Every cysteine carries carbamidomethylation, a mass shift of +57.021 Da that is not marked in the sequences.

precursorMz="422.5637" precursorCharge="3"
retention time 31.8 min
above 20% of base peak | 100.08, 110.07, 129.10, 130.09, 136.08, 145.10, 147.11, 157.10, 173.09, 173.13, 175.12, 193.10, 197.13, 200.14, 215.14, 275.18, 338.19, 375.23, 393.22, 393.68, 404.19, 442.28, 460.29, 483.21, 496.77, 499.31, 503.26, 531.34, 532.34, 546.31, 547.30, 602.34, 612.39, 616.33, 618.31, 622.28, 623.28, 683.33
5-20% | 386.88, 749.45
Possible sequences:
#1 ATTNEHLGPIGR: 99%
Modifications: none | Elemental formula: C53H88N18O18 | Theoretical neutral mass: 1264.6524 Da | Bonds covered: 7 of 11 | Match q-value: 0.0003 | Protein's organism: Brochothrix thermosphacta | Residues the ladder does not order: A1-T2, N4-E5, P9-G11
Fragment annotation: y5 at 499.31, Imm-H at 110.07, y1 at 175.12, b8-NH3++ at 404.19, y6 at 612.39, a2 at 145.10, y10++ at 547.30, b2 at 173.09, y7++ at 375.23, y4 at 442.28, y9++ at 496.77, y7 at 749.45

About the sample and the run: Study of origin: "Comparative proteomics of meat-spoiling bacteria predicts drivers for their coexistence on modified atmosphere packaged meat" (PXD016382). Recorded for this sample: material: bacterial cells; medium: meat simulation medium; time: exponential growth phase. The enzyme used for digestion was trypsin. The instrument was Q Exactive HF-X, and the fragmentation method was HCD.